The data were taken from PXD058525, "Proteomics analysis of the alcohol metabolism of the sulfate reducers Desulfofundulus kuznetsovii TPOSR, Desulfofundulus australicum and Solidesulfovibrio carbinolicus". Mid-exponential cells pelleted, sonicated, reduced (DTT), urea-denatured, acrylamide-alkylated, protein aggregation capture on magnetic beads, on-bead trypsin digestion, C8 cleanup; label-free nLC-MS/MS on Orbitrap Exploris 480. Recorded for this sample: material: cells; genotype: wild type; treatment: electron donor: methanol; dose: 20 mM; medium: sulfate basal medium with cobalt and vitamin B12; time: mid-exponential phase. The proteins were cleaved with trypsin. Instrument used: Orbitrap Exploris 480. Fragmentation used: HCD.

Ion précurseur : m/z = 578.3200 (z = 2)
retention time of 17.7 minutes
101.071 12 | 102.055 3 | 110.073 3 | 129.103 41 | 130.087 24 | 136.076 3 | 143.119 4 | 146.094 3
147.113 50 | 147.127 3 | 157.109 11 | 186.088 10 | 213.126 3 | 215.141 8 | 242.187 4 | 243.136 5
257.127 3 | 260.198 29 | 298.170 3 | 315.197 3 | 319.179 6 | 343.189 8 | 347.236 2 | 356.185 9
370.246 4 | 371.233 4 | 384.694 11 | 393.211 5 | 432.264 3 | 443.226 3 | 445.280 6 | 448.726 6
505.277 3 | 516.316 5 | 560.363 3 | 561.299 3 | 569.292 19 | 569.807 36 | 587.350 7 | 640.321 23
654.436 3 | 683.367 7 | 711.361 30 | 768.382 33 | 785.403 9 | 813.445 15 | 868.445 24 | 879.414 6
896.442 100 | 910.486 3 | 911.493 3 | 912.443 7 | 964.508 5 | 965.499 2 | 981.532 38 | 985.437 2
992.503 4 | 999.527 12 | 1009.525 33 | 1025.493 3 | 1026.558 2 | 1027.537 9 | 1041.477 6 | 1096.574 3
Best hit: RWPEAAGQLK [0.99]
Precursor mass error: +5.0 ppm; Share of listed intensity explained: 82%; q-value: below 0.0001; From protein: Phage portal protein (C3Y92_18270, A0A4P6HQL3)
Peak assignments:
101.071 → Q immonium
102.055 → E immonium
129.103 → y1-H2O
130.087 → y1-NH3
147.113 → y1
186.088 → internal GQ
242.187 → y2-H2O
257.127 → internal AGQ
260.198 → y2
315.197 → a2
343.189 → b2
356.185 → b6++
370.246 → y3-H2O
371.233 → y3-NH3
384.694 → b7++
445.280 → y4
448.726 → b8++
516.316 → y5
569.292 → b4
569.807 → prec-NH3++
587.350 → y6
640.321 → b5
683.367 → a6
711.361 → b6
768.382 → b7
813.445 → y8
868.445 → a8
879.414 → b8-NH3
896.442 → b8
981.532 → y9-H2O
992.503 → b9-NH3
999.527 → y9
1009.525 → b9